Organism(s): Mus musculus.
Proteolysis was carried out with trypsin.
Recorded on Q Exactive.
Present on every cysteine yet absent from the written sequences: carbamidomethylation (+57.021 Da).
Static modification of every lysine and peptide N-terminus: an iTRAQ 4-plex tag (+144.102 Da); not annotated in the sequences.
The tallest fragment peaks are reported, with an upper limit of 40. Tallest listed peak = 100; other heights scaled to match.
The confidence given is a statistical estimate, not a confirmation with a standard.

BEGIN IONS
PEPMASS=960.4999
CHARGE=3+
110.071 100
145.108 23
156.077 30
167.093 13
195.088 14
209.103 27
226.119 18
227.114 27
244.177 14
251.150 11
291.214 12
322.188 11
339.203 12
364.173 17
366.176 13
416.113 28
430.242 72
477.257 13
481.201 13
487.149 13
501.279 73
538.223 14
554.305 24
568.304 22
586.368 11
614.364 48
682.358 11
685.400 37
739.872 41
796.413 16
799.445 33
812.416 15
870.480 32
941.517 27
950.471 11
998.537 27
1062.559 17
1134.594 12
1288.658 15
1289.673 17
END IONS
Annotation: 156.077: y1 +H, 227.114: y2 +A, 364.173: y3 +H, 477.257: y4 +L, 950.471: y9, 1134.594: y11 +AL, 1288.658: y13 +PG, 244.177: b1 +V, 430.242: b3 +AD, 501.279: b4 +A, 614.364: b5 +L, 685.400: b6 +A, 799.445: b7 +N, 870.480: b8 +A, 941.517: b9 +A, 998.537: b10 +G, 568.304: b11 2+ +H, 682.358: b13 2+ +LD, 739.872: b14 2+ +D, 796.413: b15 2+ +L, 209.103: y2-H2O, 586.368: a5, 167.093: internal GH-CO, 195.088: internal GH, 226.119: internal PGA, 251.150: internal HL, 322.188: internal LHA, 339.203: internal LPGA, 366.176: internal HLD, 481.201: internal HLDD, 110.071: Imm-H, 145.108: intact tag
Putative peptide: VADALANAAGHLDDLPGALSALSDLHAH
Certainty: 99%
Modifications: only the fixed ones
Calculated mass: 2878.4695 Da
Mass error: +2.9 ppm
Matched intensity: 86%
Bond coverage: 19 of 27
Measured neutral mass: 2878.478 Da
Termini: one end was not made by the enzyme
Residues the ladder does not order: A2-D3, L12-D13, P16-G17, A18-L19, S20-D24